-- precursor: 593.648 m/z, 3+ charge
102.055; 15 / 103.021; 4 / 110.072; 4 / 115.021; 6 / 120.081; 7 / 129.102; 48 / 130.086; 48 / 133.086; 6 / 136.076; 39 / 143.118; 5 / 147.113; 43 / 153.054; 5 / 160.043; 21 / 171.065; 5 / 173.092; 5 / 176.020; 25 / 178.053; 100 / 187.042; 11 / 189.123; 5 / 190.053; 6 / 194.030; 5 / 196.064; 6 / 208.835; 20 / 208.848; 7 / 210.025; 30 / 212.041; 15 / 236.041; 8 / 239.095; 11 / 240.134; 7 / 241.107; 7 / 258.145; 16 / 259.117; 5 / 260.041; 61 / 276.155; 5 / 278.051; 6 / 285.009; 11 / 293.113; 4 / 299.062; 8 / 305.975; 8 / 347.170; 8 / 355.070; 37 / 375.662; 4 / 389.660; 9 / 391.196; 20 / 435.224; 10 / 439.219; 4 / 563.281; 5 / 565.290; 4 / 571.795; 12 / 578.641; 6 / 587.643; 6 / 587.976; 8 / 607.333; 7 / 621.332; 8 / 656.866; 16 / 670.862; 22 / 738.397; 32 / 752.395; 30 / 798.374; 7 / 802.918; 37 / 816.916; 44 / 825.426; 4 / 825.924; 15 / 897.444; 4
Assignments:
147.113: y1 +K
276.155: y2 +E
439.219: y3 +Y
571.795: b10^2
621.332: b11^2 +V
670.862: b12^2 +V
752.395: b13^2 +Y
816.916: b14^2 +E
129.102: y1-H2O
130.086: y1-NH3
258.145: y2-H2O
563.281: b10-NH3^2
587.643: prec-H2O^3
587.976: prec-NH3^3
391.196: int AGYV
102.055: imm(E)
136.076: imm(Y)
Top hit: [Carbamidomethyl]-GPNRNAGYVRVVYEK
Estimated confidence: unlikely, 30%
Other candidates: other [likely, 70%]

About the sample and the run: Sample species: Macrostomum lignano. Sample conditions: strain: DV1; material: adhesive footprints. Enzyme used for proteolysis: trypsin. How were the spectra acquired? On Q Exactive, using HCD.